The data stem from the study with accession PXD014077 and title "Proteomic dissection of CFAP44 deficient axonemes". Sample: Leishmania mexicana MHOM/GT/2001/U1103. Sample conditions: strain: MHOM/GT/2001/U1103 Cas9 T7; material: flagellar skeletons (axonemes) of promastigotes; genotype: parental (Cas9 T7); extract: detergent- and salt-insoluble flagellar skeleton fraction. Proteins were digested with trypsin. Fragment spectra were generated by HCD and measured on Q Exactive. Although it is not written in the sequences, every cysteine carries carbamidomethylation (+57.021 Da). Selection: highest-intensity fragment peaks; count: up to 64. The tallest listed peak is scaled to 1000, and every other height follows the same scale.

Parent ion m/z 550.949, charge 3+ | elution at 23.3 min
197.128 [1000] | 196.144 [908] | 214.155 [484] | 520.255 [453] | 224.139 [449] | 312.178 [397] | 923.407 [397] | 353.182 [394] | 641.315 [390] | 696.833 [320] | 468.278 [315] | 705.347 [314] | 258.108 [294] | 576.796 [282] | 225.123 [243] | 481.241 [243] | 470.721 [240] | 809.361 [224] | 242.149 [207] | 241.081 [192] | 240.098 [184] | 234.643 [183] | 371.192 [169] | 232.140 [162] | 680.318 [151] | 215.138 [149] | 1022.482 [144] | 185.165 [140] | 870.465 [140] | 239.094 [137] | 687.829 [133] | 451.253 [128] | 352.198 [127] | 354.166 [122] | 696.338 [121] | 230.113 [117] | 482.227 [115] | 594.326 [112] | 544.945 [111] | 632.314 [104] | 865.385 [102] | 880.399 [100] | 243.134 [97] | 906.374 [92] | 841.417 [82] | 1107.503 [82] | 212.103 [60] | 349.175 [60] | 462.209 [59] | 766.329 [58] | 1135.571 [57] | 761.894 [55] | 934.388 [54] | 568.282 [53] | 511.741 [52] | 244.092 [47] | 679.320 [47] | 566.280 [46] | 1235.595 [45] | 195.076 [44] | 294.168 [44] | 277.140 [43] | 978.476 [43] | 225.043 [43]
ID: QLQELVNENDRHR
P(correct): 0.99
Other possibilities: none close
Modifications: none
Molecular formula: C67H111N25O24
Calculated mass: 1649.8234 Da
Matched intensity: 68%
Cleavages seen: 9 of 12
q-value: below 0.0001
Organism: Leishmania mexicana
Ions assigned: 214.16 -> a2; 215.14 -> internal EL-28; 224.14 -> b2-18; 225.12 -> b2-17; 230.11 -> internal QE-28; 234.64 -> y3^2; 240.10 -> internal QE-18; 242.15 -> b2; 243.13 -> internal EL; 244.09 -> internal NE; 258.11 -> internal QE; 294.17 -> y2-18; 312.18 -> y2; 349.18 -> y5^2; 352.20 -> b3-18; 353.18 -> b3-17; 371.19 -> internal LQE; 451.25 -> y3-17; 462.21 -> y7-17^2; 468.28 -> y3; 470.72 -> y7^2; 481.24 -> b4-18; 482.23 -> b4-17; 511.74 -> y8-17^2; 520.26 -> y8^2; 544.95 -> precursor-18^3; 566.28 -> y4-17; 568.28 -> y9-17^2; 576.80 -> y9^2; 594.33 -> b5-18; 632.31 -> y10-18^2; 641.32 -> y10^2; 680.32 -> y5-17; 696.34 -> y11-18^2; 696.83 -> y11-17^2; 705.35 -> y11^2; 761.89 -> y12^2; 809.36 -> y6-17; 923.41 -> y7-17; 1022.48 -> y8-17